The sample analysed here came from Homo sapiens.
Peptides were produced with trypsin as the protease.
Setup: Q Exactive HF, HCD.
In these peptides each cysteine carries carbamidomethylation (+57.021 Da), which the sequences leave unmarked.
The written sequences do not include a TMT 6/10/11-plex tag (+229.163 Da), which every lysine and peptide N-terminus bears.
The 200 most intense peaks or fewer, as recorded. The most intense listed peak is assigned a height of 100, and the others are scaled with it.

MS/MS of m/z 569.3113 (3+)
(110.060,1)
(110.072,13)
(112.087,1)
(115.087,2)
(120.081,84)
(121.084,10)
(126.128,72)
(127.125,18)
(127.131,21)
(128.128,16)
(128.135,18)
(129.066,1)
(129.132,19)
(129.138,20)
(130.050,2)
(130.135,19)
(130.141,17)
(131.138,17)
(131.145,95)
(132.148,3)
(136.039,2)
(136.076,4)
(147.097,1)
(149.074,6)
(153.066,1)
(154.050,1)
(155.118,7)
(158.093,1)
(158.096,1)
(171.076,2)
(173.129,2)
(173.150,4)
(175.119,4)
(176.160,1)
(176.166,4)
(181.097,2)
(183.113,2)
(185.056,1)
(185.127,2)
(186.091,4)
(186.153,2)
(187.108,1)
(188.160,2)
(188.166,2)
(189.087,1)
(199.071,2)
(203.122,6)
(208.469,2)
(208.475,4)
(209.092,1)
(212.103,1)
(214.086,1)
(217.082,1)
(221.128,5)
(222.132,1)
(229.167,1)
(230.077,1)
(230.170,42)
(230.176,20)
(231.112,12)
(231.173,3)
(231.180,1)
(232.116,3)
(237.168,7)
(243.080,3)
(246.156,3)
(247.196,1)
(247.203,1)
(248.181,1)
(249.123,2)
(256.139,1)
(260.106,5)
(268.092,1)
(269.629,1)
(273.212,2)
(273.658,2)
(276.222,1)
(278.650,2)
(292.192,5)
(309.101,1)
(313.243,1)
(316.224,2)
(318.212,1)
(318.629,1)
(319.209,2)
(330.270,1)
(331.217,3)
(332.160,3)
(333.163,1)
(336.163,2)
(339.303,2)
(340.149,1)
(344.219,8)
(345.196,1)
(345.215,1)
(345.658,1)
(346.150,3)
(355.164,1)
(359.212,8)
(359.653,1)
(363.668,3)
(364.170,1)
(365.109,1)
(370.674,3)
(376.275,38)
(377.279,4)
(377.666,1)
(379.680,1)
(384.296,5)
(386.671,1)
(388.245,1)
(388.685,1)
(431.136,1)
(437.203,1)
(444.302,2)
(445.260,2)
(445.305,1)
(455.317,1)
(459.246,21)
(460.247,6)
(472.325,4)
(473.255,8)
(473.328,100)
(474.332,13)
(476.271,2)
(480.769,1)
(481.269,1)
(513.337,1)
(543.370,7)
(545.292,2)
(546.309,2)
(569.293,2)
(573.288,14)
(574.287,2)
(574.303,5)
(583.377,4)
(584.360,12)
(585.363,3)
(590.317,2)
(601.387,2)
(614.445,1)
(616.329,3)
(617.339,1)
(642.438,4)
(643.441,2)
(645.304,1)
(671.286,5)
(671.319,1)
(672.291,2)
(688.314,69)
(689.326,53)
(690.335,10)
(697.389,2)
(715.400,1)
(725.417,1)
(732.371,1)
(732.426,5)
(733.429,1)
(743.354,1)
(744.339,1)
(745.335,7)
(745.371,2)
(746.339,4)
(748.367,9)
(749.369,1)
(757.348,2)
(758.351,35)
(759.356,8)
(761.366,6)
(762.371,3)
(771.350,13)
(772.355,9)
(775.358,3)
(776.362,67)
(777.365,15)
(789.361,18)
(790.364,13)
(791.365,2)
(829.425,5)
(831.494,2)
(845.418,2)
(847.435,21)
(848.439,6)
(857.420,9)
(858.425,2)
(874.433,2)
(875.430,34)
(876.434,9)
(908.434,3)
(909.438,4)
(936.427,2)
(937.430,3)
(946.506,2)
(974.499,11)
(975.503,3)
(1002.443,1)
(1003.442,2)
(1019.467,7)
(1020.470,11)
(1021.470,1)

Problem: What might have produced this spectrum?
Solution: ENTDSVVMQPK
Est. probability: 99%

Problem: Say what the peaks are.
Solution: 376.275 (y1 +K), 473.328 (y2 +P), 237.168 (y2²⁺), 601.387 (y3 +Q), 732.426 (y4 +M), 831.494 (y5 +V), 359.212 (b1 +E), 473.255 (b2 +N), 574.303 (b3 +T), 689.326 (b4 +D), 776.362 (b5 +S), 875.430 (b6 +V), 974.499 (b7 +V), 455.317 (y2-H2O), 583.377 (y3-H2O), 584.360 (y3-NH3), 715.400 (y4-NH3), 671.319 (b4-H2O), 758.351 (b5-H2O), 857.420 (b6-H2O), 331.217 (a1), 445.260 (a2), 546.309 (a3), 748.367 (a5), 847.435 (a6), 946.506 (a7), 187.108 (int(SV)), 189.087 (int(TD-CO)), 199.071 (int(TD-H2O)), 217.082 (int(TD)), 260.106 (int(MQ)), 230.170 (intact tag), 126.128 (reporter ion), 127.125 (reporter ion), 127.131 (reporter ion), 128.128 (reporter ion), 128.135 (reporter ion), 129.132 (reporter ion), 129.138 (reporter ion), 130.135 (reporter ion), 130.141 (reporter ion), 131.138 (reporter ion), 131.145 (reporter ion), 132.148 (reporter ion isotope), 231.173 (intact tag isotope), 377.279 (y1 isotope), 474.332 (y2 isotope), 585.363 (y3-NH3 isotope), 690.335 (b4 isotope), 733.429 (y4 isotope), 749.369 (a5 isotope), 759.356 (b5-H2O isotope), 777.365 (b5 isotope), 848.439 (a6 isotope), 858.425 (b6-H2O isotope), 876.434 (b6 isotope), 975.503 (b7 isotope)

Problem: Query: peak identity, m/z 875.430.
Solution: The signal at m/z 875.430 corresponds to b6, namely the first 6 residues (ENTDSV), charge 1+.

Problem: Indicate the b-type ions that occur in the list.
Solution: b1, b2, b3, b4, b5, b6 and b7.

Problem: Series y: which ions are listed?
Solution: y1, y2, y3, y4 and y5.